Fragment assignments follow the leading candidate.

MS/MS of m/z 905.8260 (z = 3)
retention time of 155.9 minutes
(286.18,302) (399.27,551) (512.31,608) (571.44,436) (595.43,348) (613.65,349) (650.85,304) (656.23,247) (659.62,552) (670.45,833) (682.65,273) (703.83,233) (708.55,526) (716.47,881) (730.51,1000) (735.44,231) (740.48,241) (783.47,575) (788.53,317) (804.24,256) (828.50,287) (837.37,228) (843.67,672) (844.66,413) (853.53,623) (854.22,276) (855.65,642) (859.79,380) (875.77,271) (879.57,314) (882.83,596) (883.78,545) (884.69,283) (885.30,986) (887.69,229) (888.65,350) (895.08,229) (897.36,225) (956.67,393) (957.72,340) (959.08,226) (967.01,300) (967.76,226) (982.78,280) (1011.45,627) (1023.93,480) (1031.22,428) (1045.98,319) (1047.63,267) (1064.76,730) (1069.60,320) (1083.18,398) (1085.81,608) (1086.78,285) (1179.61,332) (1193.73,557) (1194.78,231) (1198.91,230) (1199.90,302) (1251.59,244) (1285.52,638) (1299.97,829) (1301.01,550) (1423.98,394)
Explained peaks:
716.47	y6
1064.76	y9
1193.73	y10
967.01	y17(2+)
1023.93	y18(2+)
571.44	b5
670.45	b6
783.47	b7
1011.45	b9
656.23	b12(2+)
1423.98	b13
1285.52	b23(2+)
1047.63	y9-NH3
703.83	y12(2+) or b13-H2O(2+)
1194.78	y10 isotope
First choice: (carb)-GEIVEVLVENGQLVEYGQPLFLVK
Conf.: toss-up
Observed mass: 2714.456 Da

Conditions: Species: Bacillus subtilis subsp. subtilis str. 168. The sample: strain: 168 trp+; material: cells; extract: Lys-C digest; method: LTQ Orbitrap Elite, CID. Fragmentation method: CID. Fragment masses are of low resolution, good to about 0.5 m/z.